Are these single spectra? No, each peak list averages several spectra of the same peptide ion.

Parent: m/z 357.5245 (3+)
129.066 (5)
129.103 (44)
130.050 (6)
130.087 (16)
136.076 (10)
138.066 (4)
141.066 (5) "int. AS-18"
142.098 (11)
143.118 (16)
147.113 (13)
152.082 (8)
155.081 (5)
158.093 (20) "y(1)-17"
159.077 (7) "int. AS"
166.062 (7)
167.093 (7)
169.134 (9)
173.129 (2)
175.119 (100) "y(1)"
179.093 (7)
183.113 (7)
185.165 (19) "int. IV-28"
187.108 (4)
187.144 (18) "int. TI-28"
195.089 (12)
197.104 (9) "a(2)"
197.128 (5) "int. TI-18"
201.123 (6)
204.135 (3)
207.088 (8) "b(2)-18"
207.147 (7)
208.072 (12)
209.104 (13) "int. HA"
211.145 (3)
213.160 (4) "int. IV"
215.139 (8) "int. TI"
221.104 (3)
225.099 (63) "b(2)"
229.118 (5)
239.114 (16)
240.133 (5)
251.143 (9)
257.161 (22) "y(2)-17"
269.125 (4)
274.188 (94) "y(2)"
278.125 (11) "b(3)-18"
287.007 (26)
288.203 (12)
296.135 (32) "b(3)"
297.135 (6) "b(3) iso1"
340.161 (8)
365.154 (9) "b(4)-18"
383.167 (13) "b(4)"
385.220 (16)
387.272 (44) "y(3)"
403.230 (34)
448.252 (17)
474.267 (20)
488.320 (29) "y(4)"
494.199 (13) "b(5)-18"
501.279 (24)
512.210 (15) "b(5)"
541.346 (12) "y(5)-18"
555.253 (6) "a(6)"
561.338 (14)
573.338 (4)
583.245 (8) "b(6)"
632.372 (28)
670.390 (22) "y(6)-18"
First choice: SHASEATIVR (prob. 99%)
Elemental formula: C44H75N15O16
Calculated monoisotopic mass: 1069.5516 Da
Backbone bonds with an ion: 8 of 9

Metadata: Sample from Escherichia coli. Precursors were fragmented using HCD.